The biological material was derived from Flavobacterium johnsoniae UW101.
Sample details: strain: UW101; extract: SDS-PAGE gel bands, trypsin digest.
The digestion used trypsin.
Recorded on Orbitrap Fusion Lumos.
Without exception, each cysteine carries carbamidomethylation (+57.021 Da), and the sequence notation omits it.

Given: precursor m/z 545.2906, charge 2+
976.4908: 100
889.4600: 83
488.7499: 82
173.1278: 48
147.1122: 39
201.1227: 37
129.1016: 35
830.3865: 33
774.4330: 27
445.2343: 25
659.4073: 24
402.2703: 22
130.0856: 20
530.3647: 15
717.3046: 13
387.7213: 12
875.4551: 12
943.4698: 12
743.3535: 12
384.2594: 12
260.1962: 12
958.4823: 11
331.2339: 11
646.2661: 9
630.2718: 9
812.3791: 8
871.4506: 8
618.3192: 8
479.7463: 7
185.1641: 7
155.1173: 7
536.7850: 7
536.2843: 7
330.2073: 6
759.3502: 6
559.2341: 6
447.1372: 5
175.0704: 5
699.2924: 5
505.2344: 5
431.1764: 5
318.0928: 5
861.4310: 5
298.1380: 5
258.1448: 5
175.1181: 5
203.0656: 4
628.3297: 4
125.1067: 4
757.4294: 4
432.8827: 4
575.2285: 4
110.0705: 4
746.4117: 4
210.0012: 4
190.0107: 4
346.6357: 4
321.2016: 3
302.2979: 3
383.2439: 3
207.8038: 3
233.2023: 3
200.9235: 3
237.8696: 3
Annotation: 147.1122 y1; 260.1962 y2; 331.2339 y3; 402.2703 y4; 530.3647 y5; 659.4073 y6; 330.2073 y6++; 774.4330 y7; 387.7213 y7++; 889.4600 y8; 445.2343 y8++; 976.4908 y9; 488.7499 y9++; 201.1227 b2; 431.1764 b4; 759.3502 b7; 830.3865 b8; 943.4698 b9; 129.1016 y1-H2O; 130.0856 y1-NH3; 384.2594 y4-H2O; 321.2016 y6-H2O++; 871.4506 y8-H2O; 958.4823 y9-H2O; 479.7463 y9-H2O++; 298.1380 b3-H2O; 812.3791 b8-H2O; 173.1278 a2; 536.2843 parent-H2O++; 175.0704 internal SD-CO; 203.0656 internal SD; 258.1448 internal EK; 318.0928 internal SDD; 447.1372 internal SDDE; 536.7850 parent-H2O++ isotope
Candidate: LSDDEKAALK (prob. 99%)
PTMs: none
Calculated monoisotopic mass: 1088.5714 Da
Precursor mass error: -4.3 ppm
Species: Flavobacterium johnsoniae
Stretches of unproven order: none